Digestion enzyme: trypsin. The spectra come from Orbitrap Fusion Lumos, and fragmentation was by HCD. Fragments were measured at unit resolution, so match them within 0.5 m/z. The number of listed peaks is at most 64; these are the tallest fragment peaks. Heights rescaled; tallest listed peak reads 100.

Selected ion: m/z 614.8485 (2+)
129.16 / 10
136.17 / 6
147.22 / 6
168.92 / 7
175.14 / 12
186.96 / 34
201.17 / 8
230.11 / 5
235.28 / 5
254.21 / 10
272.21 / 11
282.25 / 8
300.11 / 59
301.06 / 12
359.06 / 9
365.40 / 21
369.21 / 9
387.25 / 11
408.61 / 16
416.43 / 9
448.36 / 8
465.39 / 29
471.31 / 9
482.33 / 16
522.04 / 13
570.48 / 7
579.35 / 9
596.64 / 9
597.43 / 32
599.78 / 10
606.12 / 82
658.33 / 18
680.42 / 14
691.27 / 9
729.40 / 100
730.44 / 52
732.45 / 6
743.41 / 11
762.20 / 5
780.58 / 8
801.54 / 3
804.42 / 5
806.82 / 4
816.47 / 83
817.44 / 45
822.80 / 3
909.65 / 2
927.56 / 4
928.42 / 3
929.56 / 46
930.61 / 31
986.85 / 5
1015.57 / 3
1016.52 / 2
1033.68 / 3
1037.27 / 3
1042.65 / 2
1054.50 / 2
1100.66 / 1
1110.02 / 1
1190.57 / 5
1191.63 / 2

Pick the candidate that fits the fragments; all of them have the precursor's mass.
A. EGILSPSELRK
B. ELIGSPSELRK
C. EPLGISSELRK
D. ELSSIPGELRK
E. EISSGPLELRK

A

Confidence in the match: 99%
Explained peaks:
mz,ion
129.16,y1-H2O
147.22,y1
168.92,b2-H2O
186.96,b2
272.21,a3
282.25,b3-H2O
300.11,b3
365.40,y6 2+
408.61,y7 2+
416.43,y3
465.39,y8 2+
482.33,b5-H2O
522.04,y9 2+
579.35,b6-H2O
597.43,b6
606.12,precursor-H2O 2+
729.40,y6
730.44,y6 M+1
816.47,y7
817.44,y7 M+1
929.56,y8
930.61,y8 M+1
1042.65,y9
1054.50,a10